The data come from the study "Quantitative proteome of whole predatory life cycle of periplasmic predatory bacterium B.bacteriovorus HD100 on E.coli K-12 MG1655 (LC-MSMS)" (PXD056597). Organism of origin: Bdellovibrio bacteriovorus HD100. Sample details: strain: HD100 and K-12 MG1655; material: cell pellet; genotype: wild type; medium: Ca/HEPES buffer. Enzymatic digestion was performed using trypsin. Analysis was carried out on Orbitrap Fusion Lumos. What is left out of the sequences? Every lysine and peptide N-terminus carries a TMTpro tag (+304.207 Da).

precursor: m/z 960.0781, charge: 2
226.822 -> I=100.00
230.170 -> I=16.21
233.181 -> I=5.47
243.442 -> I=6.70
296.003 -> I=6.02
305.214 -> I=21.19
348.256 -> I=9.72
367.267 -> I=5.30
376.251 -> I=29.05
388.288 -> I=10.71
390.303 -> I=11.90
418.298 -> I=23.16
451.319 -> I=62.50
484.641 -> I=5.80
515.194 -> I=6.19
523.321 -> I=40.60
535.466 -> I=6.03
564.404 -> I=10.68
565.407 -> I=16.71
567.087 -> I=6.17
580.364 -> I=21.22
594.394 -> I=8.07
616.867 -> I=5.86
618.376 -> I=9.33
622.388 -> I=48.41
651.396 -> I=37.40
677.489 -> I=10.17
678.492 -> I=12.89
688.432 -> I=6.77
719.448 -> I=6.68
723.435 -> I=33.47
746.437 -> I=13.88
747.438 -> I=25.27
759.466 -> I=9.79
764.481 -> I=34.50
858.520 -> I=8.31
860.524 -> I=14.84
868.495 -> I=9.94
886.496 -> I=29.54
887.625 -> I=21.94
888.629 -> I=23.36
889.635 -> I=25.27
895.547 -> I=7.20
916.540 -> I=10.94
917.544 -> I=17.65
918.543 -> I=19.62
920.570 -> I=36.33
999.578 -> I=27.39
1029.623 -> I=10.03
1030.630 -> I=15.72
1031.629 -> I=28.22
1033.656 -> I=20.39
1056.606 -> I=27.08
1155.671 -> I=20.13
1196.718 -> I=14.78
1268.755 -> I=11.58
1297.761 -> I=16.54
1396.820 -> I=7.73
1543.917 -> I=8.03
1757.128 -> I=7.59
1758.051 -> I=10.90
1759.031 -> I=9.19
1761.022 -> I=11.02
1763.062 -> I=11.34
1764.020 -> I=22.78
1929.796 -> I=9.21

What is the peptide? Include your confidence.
{"AFVTYLGVIAEK": "near certain"}

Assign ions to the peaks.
[(451.319, "y1"), (622.388, "b3"), (523.321, "b2"), (651.396, "y3"), (920.570, "y6"), (764.481, "y4"), (723.435, "b4"), (886.496, "b5"), (376.251, "b1"), (999.578, "b6"), (1056.606, "b7"), (580.364, "y2"), (305.214, "whole tag"), (1033.656, "y7"), (1155.671, "b8"), (1297.761, "y9"), (1196.718, "y8"), (1268.755, "b9"), (868.495, "b5-H2O"), (348.256, "a1"), (594.394, "a3"), (1543.917, "y11"), (1396.820, "y10")]
Likely interfering peptide: IAEQIGLPIIIK, 2+, precursor 958.62. Ions: y2 564.404, b3 618.376, y3 677.489, b4 746.437, y5 887.625, b6 916.540, b7 1029.623